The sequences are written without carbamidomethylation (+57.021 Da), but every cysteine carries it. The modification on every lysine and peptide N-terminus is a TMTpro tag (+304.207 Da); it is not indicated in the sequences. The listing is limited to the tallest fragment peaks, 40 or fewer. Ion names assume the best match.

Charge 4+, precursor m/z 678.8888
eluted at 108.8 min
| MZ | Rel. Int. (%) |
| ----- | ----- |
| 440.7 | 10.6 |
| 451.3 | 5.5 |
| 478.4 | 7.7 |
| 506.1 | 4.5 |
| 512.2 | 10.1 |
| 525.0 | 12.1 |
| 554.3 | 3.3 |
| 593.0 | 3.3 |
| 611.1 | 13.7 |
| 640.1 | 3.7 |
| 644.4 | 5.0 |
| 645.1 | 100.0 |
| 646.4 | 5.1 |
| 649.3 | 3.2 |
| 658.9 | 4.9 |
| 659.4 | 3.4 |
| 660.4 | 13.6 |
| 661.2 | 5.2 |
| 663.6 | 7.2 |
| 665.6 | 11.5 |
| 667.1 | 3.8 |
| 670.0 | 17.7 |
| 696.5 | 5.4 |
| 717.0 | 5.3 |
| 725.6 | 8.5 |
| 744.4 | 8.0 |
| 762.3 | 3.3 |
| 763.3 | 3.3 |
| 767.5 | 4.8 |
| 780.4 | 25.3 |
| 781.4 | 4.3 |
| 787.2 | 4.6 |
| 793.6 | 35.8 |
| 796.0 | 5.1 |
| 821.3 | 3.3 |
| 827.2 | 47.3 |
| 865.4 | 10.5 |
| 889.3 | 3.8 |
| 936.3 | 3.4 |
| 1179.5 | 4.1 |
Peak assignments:
780.4,y8
936.3,y9 +R
1179.5,y11 +GW
554.3,b5²⁺
611.1,b6²⁺ +I
660.4,b7²⁺ +V
717.0,b8²⁺ +L
767.5,b9²⁺ +T
796.0,b10²⁺ +G
889.3,b11²⁺ +W
645.1,b12³⁺ +R
725.6,b15³⁺ +PGS
793.6,b17³⁺ +GF
827.2,b18³⁺ +T
865.4,b19³⁺ +N
762.3,y8-H2O
763.3,y8-NH3
781.4,y8 iso1
Best match: KGDVVIVLTGWRPGSGFTNT 99%
Calculated mass: 2711.5256 Da; Precursor error: +0.2 ppm; Matched intensity: 67%; Bonds covered: 12 of 19; From protein: Pyruvate kinase PKM (Pkm, P52480); Protein's organism: Mus musculus; Observed mass: 2711.526 Da; Residues whose order the peaks leave open: K1-V5, P13-S15, G16-F17

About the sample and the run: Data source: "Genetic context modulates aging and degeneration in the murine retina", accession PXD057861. The analysed material came from Mus musculus. The digest was prepared with trypsin. Acquired on Orbitrap Eclipse with CID. Fragment masses are of low resolution, good to about 0.5 m/z.